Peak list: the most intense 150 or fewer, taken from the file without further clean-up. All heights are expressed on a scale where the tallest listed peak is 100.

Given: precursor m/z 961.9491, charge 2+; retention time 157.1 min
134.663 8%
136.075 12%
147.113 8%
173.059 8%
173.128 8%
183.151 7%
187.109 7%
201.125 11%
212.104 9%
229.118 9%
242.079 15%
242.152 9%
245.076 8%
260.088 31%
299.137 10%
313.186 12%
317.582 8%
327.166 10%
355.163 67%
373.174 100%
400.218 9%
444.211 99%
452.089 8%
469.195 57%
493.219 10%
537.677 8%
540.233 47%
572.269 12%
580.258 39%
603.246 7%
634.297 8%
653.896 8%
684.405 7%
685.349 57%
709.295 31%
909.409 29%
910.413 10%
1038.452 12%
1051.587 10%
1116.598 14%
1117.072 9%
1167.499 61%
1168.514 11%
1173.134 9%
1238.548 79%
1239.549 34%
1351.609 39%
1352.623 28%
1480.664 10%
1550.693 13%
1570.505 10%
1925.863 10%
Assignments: 147.113 (y_1 +K), 493.219 (y_3 +C[Carbamidomethyl]W), 580.258 (y_4 +S), 709.295 (y_5 +E), 909.409 (y_7 +SL), 1038.452 (y_8 +E), 1167.499 (y_9 +E), 1238.548 (y_10 +A), 1351.609 (y_11 +L), 1550.693 (y_13 +AQ), 173.059 (b_1 +[Carbamyl]-E), 260.088 (b_2 +S), 373.174 (b_3 +L), 444.211 (b_4 +A), 572.269 (b_5 +Q), 685.349 (b_6 +L), 242.079 (b_2-H2O), 355.163 (b_3-H2O), 173.128 (internal SL-CO), 201.125 (internal SL), 313.186 (internal LAQ), 400.218 (internal SLAQ), 910.413 (y_7 isotope), 1239.549 (y_10 isotope), 1352.623 (y_11 isotope)
Putative peptide: [Carbamyl]-ESLAQLAEESLESC[Carbamidomethyl]WK, 90%
Calculated monoisotopic mass: 1921.8728 Da
Matched intensity: 71%
Neutral mass: 1921.884 Da
Order taken from the database: S10-L11, C14-W15

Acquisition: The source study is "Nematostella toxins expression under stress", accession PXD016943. The sample originates from Nematostella vectensis. Peptides were produced with trypsin as the protease. Recorded with HCD fragmentation (instrument: Q Exactive).